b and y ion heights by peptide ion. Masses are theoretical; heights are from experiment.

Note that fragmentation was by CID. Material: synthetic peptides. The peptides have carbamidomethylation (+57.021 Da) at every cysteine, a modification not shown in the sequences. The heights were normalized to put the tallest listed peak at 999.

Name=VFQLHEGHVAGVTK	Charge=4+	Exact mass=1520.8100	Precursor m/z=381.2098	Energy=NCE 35
"mz","Intensity","ion"
"147.113","3","y1"
"238.147","3","y5^2"
"247.144","26","b2"
"248.160","5","y2"
"287.682","11","y6^2"
"313.176","5","b5^2"
"316.828","6","b8^3"
"345.517","10","y10^3"
"347.229","1","y3"
"349.851","12","b9^3"
"356.211","3","y7^2"
"373.530","33","b10^3"
"375.203","3","b3"
"384.722","5","y8^2"
"392.537","3","b11^3"
"404.250","25","y4"
"406.208","1","b7^2"
"425.898","157","y12^3"
"449.243","14","y9^2"
"459.242","5","b13^3"
"474.921","999","y13^3"
"475.287","999","y5"
"488.287","1","b4"
"517.773","23","y10^2"
"524.272","5","b9^2"
"559.791","1","b10^2"
"574.315","60","y11^2"
"574.356","60","y6"
"588.301","10","b11^2"
"637.836","18","b12^2"
"638.344","18","y12^2"
"711.878","1","y13^2"
"768.436","1","y8"
"811.410","1","b7"
"897.479","1","y9"

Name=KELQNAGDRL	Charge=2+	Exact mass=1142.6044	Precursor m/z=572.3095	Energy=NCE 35
"mz","Intensity","ion"
"258.145","70","b2"
"288.203","397","y2"
"307.169","1","b5^2"
"323.169","1","y6^2"
"371.198","127","b7^2"
"371.229","127","b3"
"387.199","8","y7^2"
"403.230","42","y3"
"443.741","44","y8^2"
"460.251","376","y4"
"499.287","76","b4"
"506.762","274","b9^2"
"531.289","310","y5"
"613.330","31","b5"
"645.331","579","y6"
"684.367","54","b6"
"741.389","18","b7"
"773.390","476","y7"
"856.416","339","b8"
"886.474","999","y8"
"1012.517","1","b9"
"1015.517","798","y9"

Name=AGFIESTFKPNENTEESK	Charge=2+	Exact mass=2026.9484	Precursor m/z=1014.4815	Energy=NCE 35
"mz","Intensity","ion"
"363.187","30","y3"
"389.218","18","b4"
"491.256","13","b9^2"
"492.230","23","y4"
"518.261","53","b5"
"524.233","15","y9^2"
"588.281","7","y10^2"
"593.278","55","y5"
"596.803","1","b11^2"
"605.293","13","b6"
"661.325","18","b12^2"
"706.341","33","b7"
"707.321","104","y6"
"712.339","6","y12^2"
"718.346","5","b13^2"
"755.855","86","y13^2"
"768.870","12","b14^2"
"820.376","81","y14^2"
"833.391","3","b15^2"
"836.363","65","y7"
"853.409","85","b8"
"876.918","84","y15^2"
"897.913","11","b16^2"
"941.429","22","b17^2"
"950.406","107","y8"
"950.452","107","y16^2"
"978.963","44","y17^2"
"981.504","65","b9"
"1047.459","999","y9"
"1078.557","11","b10"
"1175.554","337","y10"
"1192.600","22","b11"
"1321.642","84","b12"
"1322.622","223","y11"
"1423.670","123","y12"
"1435.685","44","b13"
"1510.702","185","y13"
"1536.733","34","b14"
"1639.745","68","y14"
"1665.776","100","b15"
"1752.829","13","y15"
"1794.818","100","b16"
"1881.850","22","b17"
"1899.897","12","y16"

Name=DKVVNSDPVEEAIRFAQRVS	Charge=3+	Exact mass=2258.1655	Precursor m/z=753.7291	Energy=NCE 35
"mz","Intensity","ion"
"244.129","22","b2"
"245.143","2","y4^2"
"322.174","1","b6^2"
"343.198","69","b3"
"354.195","2","y6^2"
"361.219","3","y3"
"428.214","3","b8^2"
"432.246","1","y7^2"
"442.266","41","b4"
"489.278","5","y4"
"524.307","43","y9^2"
"542.269","5","b10^2"
"556.309","9","b5"
"560.315","7","y5"
"588.828","67","y10^2"
"606.791","1","b11^2"
"642.309","14","b12^2"
"643.341","13","b6"
"653.349","11","y11^2"
"698.851","41","b13^2"
"702.883","6","y12^2"
"707.383","39","y6"
"751.410","2","y13^2"
"758.368","5","b7"
"776.902","7","b14^2"
"808.923","56","y14^2"
"850.436","1","b15^2"
"852.439","218","y15^2"
"855.421","4","b8"
"863.485","4","y7"
"909.461","571","y16^2"
"954.489","4","b9"
"958.995","999","y17^2"
"976.569","2","y8"
"1008.529","619","y18^2"
"1028.035","3","b18^2"
"1047.606","6","y9"
"1072.577","3","y19^2"
"1077.569","2","b19^2"
"1083.532","6","b10"
"1176.648","4","y10"
"1212.574","5","b11"
"1283.611","1","b12"
"1305.691","1","y11"
"1396.695","1","b13"
"1616.839","1","y14"
"1898.961","1","b17"

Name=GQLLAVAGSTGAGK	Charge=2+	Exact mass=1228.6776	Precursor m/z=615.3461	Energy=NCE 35
"mz","Intensity","ion"
"186.087","50","b2"
"204.134","60","y2"
"275.171","47","y3"
"299.171","164","b3"
"332.193","108","y4"
"374.203","1","y9^2"
"412.255","146","b4"
"433.241","117","y5"
"466.264","73","y11^2"
"483.293","226","b5"
"520.273","202","y6"
"522.806","68","y12^2"
"577.294","999","y7"
"582.361","410","b6"
"648.331","630","y8"
"653.398","536","b7"
"710.420","155","b8"
"747.400","426","y9"
"797.452","78","b9"
"818.437","440","y10"
"898.499","39","b10"
"931.521","212","y11"
"955.521","53","b11"
"1026.558","150","b12"
"1044.605","86","y12"
"1083.579","33","b13"

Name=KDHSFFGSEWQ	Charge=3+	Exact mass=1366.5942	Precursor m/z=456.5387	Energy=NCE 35
"mz","Intensity","ion"
"147.076","407","y1"
"191.098","5","b3^2"
"244.129","30","b2"
"308.148","15","b5^2"
"333.156","54","y2"
"381.682","43","b6^2"
"410.193","40","b7^2"
"468.220","12","b4"
"518.230","347","b9^2"
"562.743","44","y9^2"
"606.252","18","y5"
"611.270","999","b10^2"
"615.289","74","b5"
"620.257","50","y10^2"
"753.320","9","y6"
"762.357","6","b6"
"819.378","2","b7"
"906.410","2","b8"
"987.421","1","y8"
"1035.453","15","b9"

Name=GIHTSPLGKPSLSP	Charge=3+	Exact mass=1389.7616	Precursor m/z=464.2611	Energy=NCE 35
"mz","Intensity","ion"
"171.113","1","b2"
"203.103","19","y2"
"205.113","1","b4^2"
"297.156","4","b6^2"
"308.172","3","b3"
"314.687","1","y6^2"
"316.187","1","y3"
"343.198","2","y7^2"
"353.698","33","b7^2"
"382.208","1","b8^2"
"399.740","1","y8^2"
"409.219","2","b4"
"446.256","8","b9^2"
"448.266","3","y9^2"
"491.782","1","y10^2"
"494.782","1","b10^2"
"496.251","8","b5"
"500.271","3","y5"
"538.298","2","b11^2"
"542.306","1","y11^2"
"593.304","2","b6"
"594.840","110","b12^2"
"628.366","1","y6"
"638.356","999","b13^2"
"667.377","9","y13^2"
"685.388","23","y7"
"706.388","12","b7"
"763.410","4","b8"
"798.472","1","y8"
"891.505","1","b9"
"1075.589","1","b11"

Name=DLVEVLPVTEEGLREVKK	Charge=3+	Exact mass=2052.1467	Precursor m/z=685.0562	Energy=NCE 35
"mz","Intensity","ion"
"229.118","184","b2"
"252.163","10","y4^2"
"275.208","16","y2"
"328.187","124","b3"
"330.214","20","y5^2"
"374.276","26","y3"
"415.266","25","y7^2"
"457.229","97","b4"
"503.319","23","y4"
"544.309","33","y9^2"
"556.298","130","b5"
"594.833","93","y10^2"
"644.367","64","y11^2"
"659.420","89","y5"
"669.382","243","b6"
"692.893","144","y12^2"
"749.435","622","y13^2"
"766.435","74","b7"
"772.504","34","y6"
"775.925","115","b14^2"
"798.970","524","y14^2"
"829.525","41","y7"
"840.446","105","b15^2"
"863.491","936","y15^2"
"865.503","48","b8"
"889.980","191","b16^2"
"913.025","999","y16^2"
"954.028","170","b17^2"
"958.568","16","y8"
"966.551","8","b9"
"969.567","19","y17^2"
"1087.611","1","y9"
"1095.593","3","b10"
"1188.658","4","y10"
"1224.636","8","b11"
"1281.657","2","b12"
"1287.727","1","y11"

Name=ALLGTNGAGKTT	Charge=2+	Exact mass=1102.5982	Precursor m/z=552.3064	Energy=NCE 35
"mz","Intensity","ion"
"185.128","79","b2"
"221.113","106","y2"
"298.213","97","b3"
"349.208","44","y3"
"355.234","30","b4"
"375.193","54","y8^2"
"406.230","92","y4"
"442.253","101","b10^2"
"456.282","52","b5"
"460.246","397","y10^2"
"477.267","33","y5"
"492.777","712","b11^2"
"516.788","68","y11^2"
"534.288","999","y6"
"570.325","39","b6"
"627.346","19","b7"
"648.331","117","y7"
"698.383","40","b8"
"749.379","56","y8"
"755.405","30","b9"
"806.400","280","y9"
"883.500","299","b10"
"919.484","147","y10"
"984.547","137","b11"
"1032.568","4","y11"